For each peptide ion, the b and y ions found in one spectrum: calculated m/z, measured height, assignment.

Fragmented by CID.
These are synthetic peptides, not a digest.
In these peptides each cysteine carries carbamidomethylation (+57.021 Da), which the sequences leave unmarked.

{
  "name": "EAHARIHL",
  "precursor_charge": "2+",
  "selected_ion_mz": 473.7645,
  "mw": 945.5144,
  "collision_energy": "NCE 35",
  "data": {"269.161": [71, "y2+"], "338.146": [71, "b3+"], "373.725": [820, "y6++"], "408.217": [999, "b7++"], "409.183": [178, "b4+"], "538.346": [71, "y4+"], "609.383": [178, "y5+"], "678.368": [107, "b6+"]}
}

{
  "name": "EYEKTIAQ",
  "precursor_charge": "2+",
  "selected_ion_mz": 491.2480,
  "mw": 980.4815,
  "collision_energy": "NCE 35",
  "data": {"147.076": [305, "y1+"], "218.114": [999, "y2+"], "275.629": [24, "b4++"], "293.113": [61, "b2+"], "331.198": [85, "y3+"], "345.195": [61, "y6++"], "418.213": [49, "b7++"], "422.156": [12, "b3+"], "432.245": [341, "y4+"], "560.340": [317, "y5+"], "651.298": [24, "b5+"], "689.383": [183, "y6+"], "764.383": [73, "b6+"], "835.420": [73, "b7+"]}
}

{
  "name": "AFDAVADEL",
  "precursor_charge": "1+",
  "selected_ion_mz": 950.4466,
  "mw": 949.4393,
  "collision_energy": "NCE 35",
  "data": {"334.140": [30, "b3+"], "405.177": [60, "b4+"], "447.209": [10, "y4+"], "504.245": [210, "b5+"], "546.277": [50, "y5+"], "575.282": [130, "b6+"], "617.314": [30, "y6+"], "690.309": [210, "b7+"], "732.341": [40, "y7+"], "819.352": [999, "b8+"], "879.409": [10, "y8+"]}
}

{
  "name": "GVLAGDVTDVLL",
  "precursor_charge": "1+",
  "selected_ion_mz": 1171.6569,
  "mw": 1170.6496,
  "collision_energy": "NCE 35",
  "data": {"513.267": [20, "b6+"], "612.335": [100, "b7+"], "713.383": [50, "b8+"], "828.410": [180, "b9+"], "902.483": [20, "y9+"], "927.478": [999, "b10+"], "1015.567": [50, "y10+"], "1040.562": [909, "b11+"]}
}

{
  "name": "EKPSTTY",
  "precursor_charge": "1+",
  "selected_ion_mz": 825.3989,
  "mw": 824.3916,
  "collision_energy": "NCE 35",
  "data": {"258.145": [10, "b2+"], "384.177": [20, "y3+"], "442.230": [20, "b4+"], "543.277": [50, "b5+"], "568.261": [999, "y5+"], "644.325": [100, "b6+"], "696.356": [50, "y6+"]}
}

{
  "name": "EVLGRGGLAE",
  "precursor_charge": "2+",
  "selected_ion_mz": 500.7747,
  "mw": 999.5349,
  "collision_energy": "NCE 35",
  "data": {"148.060": [349, "y1+"], "219.098": [777, "y2+"], "229.118": [285, "b2+"], "301.666": [16, "y6++"], "330.177": [48, "y7++"], "332.182": [95, "y3+"], "335.188": [16, "b7++"], "342.202": [127, "b3+"], "386.719": [824, "y8++"], "389.203": [48, "y4+"], "391.730": [32, "b8++"], "399.224": [48, "b4+"], "427.248": [317, "b9++"], "436.253": [63, "y9++"], "446.225": [206, "y5+"], "555.325": [79, "b5+"], "602.326": [206, "y6+"], "612.346": [48, "b6+"], "659.347": [999, "y7+"], "669.368": [48, "b7+"], "772.431": [761, "y8+"], "782.452": [254, "b8+"], "853.489": [349, "b9+"]}
}

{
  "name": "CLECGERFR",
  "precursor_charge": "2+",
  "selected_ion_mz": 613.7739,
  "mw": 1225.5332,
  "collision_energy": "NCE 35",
  "data": {"175.119": [64, "y1+"], "274.122": [161, "b2+"], "322.187": [226, "y2+"], "332.680": [32, "y5++"], "403.165": [354, "b3+"], "412.695": [999, "y6++"], "477.217": [129, "y7++"], "478.288": [483, "y3+"], "526.718": [64, "b8++"], "533.759": [129, "y8++"], "563.195": [64, "b4+"], "607.331": [161, "y4+"], "664.353": [64, "y5+"], "749.259": [97, "b6+"], "824.383": [64, "y6+"], "905.360": [161, "b7+"], "953.426": [64, "y7+"], "1052.429": [226, "b8+"]}
}

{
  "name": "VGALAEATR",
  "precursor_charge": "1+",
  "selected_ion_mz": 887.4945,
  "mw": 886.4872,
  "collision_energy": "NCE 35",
  "data": {"341.218": [107, "b4+"], "347.204": [999, "y3+"], "412.255": [143, "b5+"], "476.246": [107, "y4+"], "541.298": [285, "b6+"], "547.283": [250, "y5+"], "612.335": [250, "b7+"], "660.367": [178, "y6+"], "713.383": [357, "b8+"], "731.405": [500, "y7+"], "788.426": [107, "y8+"]}
}

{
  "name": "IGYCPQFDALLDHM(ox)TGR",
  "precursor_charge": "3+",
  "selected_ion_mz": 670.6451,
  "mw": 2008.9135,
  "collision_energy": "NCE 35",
  "data": {"334.176": [30, "b3+"], "423.200": [10, "y7++"], "480.223": [10, "y4+"], "494.207": [60, "b4+"], "515.261": [40, "y9++"], "572.774": [10, "y10++"], "617.282": [20, "y5+"], "646.309": [20, "y11++"], "710.338": [20, "y12++"], "732.309": [30, "y6+"], "758.864": [999, "y13++"], "839.374": [330, "b14++"], "845.393": [20, "y7+"], "920.411": [120, "y15++"], "948.922": [310, "y16++"]}
}

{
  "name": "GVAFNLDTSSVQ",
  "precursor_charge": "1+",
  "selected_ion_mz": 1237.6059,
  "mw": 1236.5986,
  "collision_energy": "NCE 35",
  "data": {"521.257": [20, "y5+"], "602.330": [61, "b6+"], "717.357": [121, "b7+"], "749.368": [61, "y7+"], "818.404": [222, "b8+"], "863.411": [71, "y8+"], "905.436": [262, "b9+"], "992.468": [293, "b10+"], "1010.479": [131, "y9+"], "1081.516": [81, "y10+"], "1091.537": [999, "b11+"], "1180.584": [10, "y11+"]}
}

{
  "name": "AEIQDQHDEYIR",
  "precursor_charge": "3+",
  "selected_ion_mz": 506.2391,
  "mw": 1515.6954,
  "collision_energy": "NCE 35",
  "data": {"201.087": [90, "b2+"], "314.171": [20, "b3+"], "416.701": [20, "y6++"], "480.730": [70, "y7++"], "538.244": [120, "y8++"], "557.257": [30, "b5+"], "580.309": [10, "y4+"], "602.273": [260, "y9++"], "658.815": [999, "y10++"], "723.336": [40, "y11++"]}
}

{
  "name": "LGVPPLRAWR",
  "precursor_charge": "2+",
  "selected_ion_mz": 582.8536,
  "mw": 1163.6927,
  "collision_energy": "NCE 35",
  "data": {"175.119": [61, "y1+"], "270.181": [20, "b3+"], "361.198": [30, "y2+"], "367.234": [10, "b4+"], "399.740": [30, "y6++"], "432.235": [61, "y3+"], "448.267": [999, "y7++"], "497.801": [91, "y8++"], "526.312": [61, "y9++"], "733.472": [30, "b7+"], "798.473": [61, "y6+"], "804.509": [20, "b8+"], "895.526": [111, "y7+"], "990.588": [151, "b9+"]}
}

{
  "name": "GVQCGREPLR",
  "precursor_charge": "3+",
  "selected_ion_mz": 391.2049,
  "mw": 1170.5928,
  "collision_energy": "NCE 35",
  "data": {"157.097": [130, "b2+"], "285.156": [30, "b3+"], "329.658": [20, "b6++"], "364.214": [30, "y6++"], "385.256": [50, "y3+"], "444.229": [210, "y7++"], "445.186": [30, "b4+"], "499.248": [80, "b9++"], "508.259": [999, "y8++"], "514.298": [10, "y4+"]}
}

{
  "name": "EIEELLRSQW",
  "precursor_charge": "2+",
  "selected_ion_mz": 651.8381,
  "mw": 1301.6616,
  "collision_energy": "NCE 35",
  "data": {"205.097": [500, "y1+"], "243.134": [173, "b2+"], "333.156": [135, "y2+"], "345.190": [38, "y5++"], "372.177": [135, "b3+"], "401.732": [250, "y6++"], "420.188": [250, "y3+"], "442.248": [77, "b7++"], "466.253": [58, "y7++"], "485.764": [173, "b8++"], "501.219": [173, "b4+"], "530.775": [96, "y8++"], "549.793": [999, "b9++"], "576.289": [807, "y4+"], "587.317": [230, "y9++"], "614.303": [288, "b5+"], "689.373": [423, "y5+"], "727.387": [307, "b6+"], "802.457": [230, "y6+"], "883.488": [442, "b7+"], "931.500": [115, "y7+"], "970.520": [711, "b8+"], "1060.542": [154, "y8+"], "1098.579": [922, "b9+"]}
}